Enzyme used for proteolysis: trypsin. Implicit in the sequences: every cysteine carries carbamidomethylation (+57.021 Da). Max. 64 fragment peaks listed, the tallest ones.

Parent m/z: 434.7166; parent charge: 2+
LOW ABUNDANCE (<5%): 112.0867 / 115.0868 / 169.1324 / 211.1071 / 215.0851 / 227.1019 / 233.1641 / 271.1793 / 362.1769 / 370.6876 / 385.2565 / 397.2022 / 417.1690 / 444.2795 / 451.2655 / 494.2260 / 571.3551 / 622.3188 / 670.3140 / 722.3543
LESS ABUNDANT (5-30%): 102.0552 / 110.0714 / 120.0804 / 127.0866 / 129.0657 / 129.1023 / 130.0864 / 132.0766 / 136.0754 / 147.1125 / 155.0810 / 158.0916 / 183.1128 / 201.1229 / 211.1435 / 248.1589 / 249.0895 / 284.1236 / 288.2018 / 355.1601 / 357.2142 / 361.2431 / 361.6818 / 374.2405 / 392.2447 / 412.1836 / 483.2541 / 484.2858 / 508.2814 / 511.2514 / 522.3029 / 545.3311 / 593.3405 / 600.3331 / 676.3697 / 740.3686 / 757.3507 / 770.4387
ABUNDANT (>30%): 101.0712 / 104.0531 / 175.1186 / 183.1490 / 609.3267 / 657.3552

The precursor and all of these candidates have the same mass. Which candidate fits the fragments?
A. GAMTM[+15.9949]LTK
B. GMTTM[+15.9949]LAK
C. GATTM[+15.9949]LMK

The answer is A, GAMTM[+15.9949]LTK. b and y ions matched: 8 for A, 1 for B and 4 for C.

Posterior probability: 0.98
Ion assignments:
- a2, 101.0712
- imm M, 104.0531
- b2, 129.0657
- y1-H2O, 129.1023
- y1-NH3, 130.0864
- y1, 147.1125
- y2, 248.1589
- y3, 361.2431
- y6-H2O++, 361.6818
- y6-NH3++, 362.1769
- y6++, 370.6876
- y7-H2O++, 397.2022
- y4-CH4SO, 444.2795
- y4, 508.2814
- y5-CH4SO, 545.3311
- y5, 609.3267
- y6-CH4SO, 676.3697
- y6-H2O, 722.3543
- y6, 740.3686